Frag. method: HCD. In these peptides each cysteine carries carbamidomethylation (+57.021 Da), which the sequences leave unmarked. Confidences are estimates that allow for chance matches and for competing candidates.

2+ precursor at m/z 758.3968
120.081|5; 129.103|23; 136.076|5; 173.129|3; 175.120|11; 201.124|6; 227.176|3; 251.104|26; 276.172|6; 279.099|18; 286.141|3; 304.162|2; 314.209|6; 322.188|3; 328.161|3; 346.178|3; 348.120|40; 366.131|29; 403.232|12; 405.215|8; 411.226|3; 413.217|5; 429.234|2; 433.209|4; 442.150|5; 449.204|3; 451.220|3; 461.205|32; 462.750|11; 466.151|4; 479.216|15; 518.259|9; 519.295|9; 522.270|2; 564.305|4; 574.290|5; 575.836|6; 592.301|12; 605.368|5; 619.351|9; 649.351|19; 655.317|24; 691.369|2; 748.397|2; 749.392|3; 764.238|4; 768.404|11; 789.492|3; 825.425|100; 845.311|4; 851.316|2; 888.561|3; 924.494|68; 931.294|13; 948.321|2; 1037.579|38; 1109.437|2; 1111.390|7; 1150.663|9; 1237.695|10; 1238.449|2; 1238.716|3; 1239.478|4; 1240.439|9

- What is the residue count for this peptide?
  Peptide length = 13 residues.

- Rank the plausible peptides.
  DYSLLVGIHDVER
Assignment confidence: high

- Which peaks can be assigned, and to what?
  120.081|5 ?; 129.103|23 ?; 136.076|5 imm(Y); 173.129|3 internal-SL-CO; 175.120|11 y1; 201.124|6 internal-SL; 227.176|3 internal-LL; 251.104|26 a2; 276.172|6 ?; 279.099|18 b2; 286.141|3 ?; 304.162|2 y2; 314.209|6 internal-SLL; 322.188|3 ?; 328.161|3 ?; 346.178|3 ?; 348.120|40 b3-H2O; 366.131|29 b3; 403.232|12 y3; 405.215|8 ?; 411.226|3 ?; 413.217|5 y7^2; 429.234|2 ?; 433.209|4 ?; 442.150|5 ?; 449.204|3 ?; 451.220|3 a4; 461.205|32 b4-H2O; 462.750|11 y8^2; 466.151|4 ?; 479.216|15 b4; 518.259|9 y4; 519.295|9 y9^2; 522.270|2 ?; 564.305|4 a5; 574.290|5 b5-H2O; 575.836|6 y10^2; 592.301|12 b5; 605.368|5 ?; 619.351|9 y11^2; 649.351|19 ?; 655.317|24 y5; 691.369|2 b6; 748.397|2 b7; 749.392|3 prec-H2O^2; 764.238|4 ?; 768.404|11 y6; 789.492|3 ?; 825.425|100 y7; 845.311|4 ?; 851.316|2 ?; 888.561|3 ?; 924.494|68 y8; 931.294|13 ?; 948.321|2 ?; 1037.579|38 y9; 1109.437|2 ?; 1111.390|7 ?; 1150.663|9 y10; 1237.695|10 y11; 1238.449|2 ?; 1238.716|3 ?; 1239.478|4 ?; 1240.439|9 ?

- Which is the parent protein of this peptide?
  Phosphatidylinositol 5-phosphate 4-kinase type-2 alpha (PIP4K2A, P48426), residues 273 to 285.

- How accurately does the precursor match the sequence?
  A theoretical m/z of 758.3937 puts the error at +4.0 ppm.

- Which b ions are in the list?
  b2, b3, b4, b5, b6 and b7.

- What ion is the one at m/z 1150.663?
  The signal at m/z 1150.663 corresponds to y10, namely the last 10 residues (LLVGIHDVER), charge 1+.